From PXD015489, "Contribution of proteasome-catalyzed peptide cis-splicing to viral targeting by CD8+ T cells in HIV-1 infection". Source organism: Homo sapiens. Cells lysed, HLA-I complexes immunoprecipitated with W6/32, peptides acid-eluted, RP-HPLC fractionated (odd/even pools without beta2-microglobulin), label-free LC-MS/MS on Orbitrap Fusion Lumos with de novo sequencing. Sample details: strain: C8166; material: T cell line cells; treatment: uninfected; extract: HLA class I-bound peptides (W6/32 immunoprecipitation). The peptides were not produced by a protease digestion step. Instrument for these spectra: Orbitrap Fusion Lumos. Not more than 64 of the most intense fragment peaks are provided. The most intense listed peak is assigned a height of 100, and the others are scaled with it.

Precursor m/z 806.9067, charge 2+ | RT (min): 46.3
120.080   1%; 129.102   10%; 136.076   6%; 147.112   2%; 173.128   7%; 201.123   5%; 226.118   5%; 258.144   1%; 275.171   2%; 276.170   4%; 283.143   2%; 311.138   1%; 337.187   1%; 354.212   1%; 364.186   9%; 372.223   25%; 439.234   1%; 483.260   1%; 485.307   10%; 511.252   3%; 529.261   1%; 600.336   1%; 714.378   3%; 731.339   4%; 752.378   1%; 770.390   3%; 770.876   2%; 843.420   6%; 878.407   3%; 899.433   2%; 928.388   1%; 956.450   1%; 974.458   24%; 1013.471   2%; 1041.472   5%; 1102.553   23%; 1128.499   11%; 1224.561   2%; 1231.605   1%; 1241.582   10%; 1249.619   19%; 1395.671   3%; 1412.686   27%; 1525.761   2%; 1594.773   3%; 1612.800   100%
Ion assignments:
m/z 120.08: immonium F
m/z 129.10: y1-H2O
m/z 136.08: immonium Y
m/z 147.11: y1
m/z 173.13: a2
m/z 201.12: b2
m/z 226.12: internal-PQ
m/z 258.14: y2-NH3
m/z 275.17: y2
m/z 276.17: internal-FK
m/z 283.14: internal-YF-CO
m/z 311.14: internal-YF
m/z 354.21: y3-H2O
m/z 364.19: b3
m/z 372.22: y3
m/z 439.23: internal-YFK
m/z 483.26: a4
m/z 485.31: y4
m/z 511.25: b4
m/z 600.34: y5
m/z 714.38: y6
m/z 752.38: b6-H2O
m/z 770.39: b6
m/z 843.42: y7
m/z 899.43: b7
m/z 956.45: y8-H2O
m/z 974.46: y8
m/z 1013.47: b8
m/z 1102.55: y9
m/z 1128.50: b9
m/z 1224.56: b10-NH3
m/z 1231.61: y10-H2O
m/z 1241.58: b10
m/z 1249.62: y10
m/z 1412.69: y11
m/z 1525.76: y12
m/z 1612.80: precursor
Call: SIYFKMENDLPQK
Reliability: 99%
Mods: none; Formula: C73H113N17O22S; Error: +1.3 ppm; Explained intensity: 94%; Bonds covered: 12 of 12; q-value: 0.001; Taxon: Homo sapiens; Measured neutral mass: 1611.799 Da; Order not shown by the fragments: none